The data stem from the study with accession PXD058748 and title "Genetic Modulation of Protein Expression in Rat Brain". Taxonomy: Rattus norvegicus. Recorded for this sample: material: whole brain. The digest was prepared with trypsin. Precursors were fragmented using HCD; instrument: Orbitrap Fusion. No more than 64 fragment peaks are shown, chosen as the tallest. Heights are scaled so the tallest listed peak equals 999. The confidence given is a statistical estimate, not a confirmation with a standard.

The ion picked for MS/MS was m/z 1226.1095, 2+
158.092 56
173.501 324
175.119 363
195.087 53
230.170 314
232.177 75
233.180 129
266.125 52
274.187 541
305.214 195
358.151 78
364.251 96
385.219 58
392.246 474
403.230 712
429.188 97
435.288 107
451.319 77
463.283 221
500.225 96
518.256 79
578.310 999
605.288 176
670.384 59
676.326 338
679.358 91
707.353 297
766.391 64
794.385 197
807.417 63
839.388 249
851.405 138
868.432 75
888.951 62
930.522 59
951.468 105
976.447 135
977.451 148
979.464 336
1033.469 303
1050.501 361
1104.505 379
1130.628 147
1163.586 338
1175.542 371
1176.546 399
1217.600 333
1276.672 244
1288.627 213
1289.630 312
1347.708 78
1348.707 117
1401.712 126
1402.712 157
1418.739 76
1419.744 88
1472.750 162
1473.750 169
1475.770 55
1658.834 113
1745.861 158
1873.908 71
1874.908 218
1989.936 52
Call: (tmtpro)-SADESGQALLAAGHYASDEVR
Posterior probability: 0.99
Modifications: a TMTpro tag on the N-terminus; Monoisotopic mass: 2450.1998 Da; Mass error: +1.9 ppm; Share of listed intensity explained: 84%; Bonds covered: 20 of 20; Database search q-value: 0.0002; Residues the ladder does not order: none
Ions assigned:
* 175.119 = y_1
* 274.187 = y_2
* 403.230 = y_3
* 518.256 = y_4
* 605.288 = y_5
* 676.326 = y_6
* 839.388 = y_7
* 976.447 = y_8
* 1033.469 = y_9
* 1104.505 = y_10
* 1175.542 = y_11
* 1288.627 = y_12
* 1401.712 = y_13
* 1472.750 = y_14
* 1873.908 = y_18
* 392.246 = b_1
* 463.283 = b_2
* 578.310 = b_3
* 707.353 = b_4
* 794.385 = b_5
* 851.405 = b_6
* 979.464 = b_7
* 1050.501 = b_8
* 1163.586 = b_9
* 1276.672 = b_10
* 1347.708 = b_11
* 1418.739 = b_12
* 1475.770 = b_13
* 158.092 = y_1-NH3
* 385.219 = y_3-H2O
* 364.251 = a_1
* 435.288 = a_2
* 679.358 = a_4
* 766.391 = a_5
* 951.468 = a_7
* 1217.600 = prec-NH3^2
* 195.087 = int. GH
* 266.125 = int. AGH
* 358.151 = int. GHY
* 429.188 = int. AGHY
* 305.214 = intact tag
* 977.451 = y_8 iso1
* 1176.546 = y_11 iso1
* 1289.630 = y_12 iso1
* 1348.707 = b_11 iso1
* 1402.712 = y_13 iso1
* 1419.744 = b_12 iso1
* 1473.750 = y_14 iso1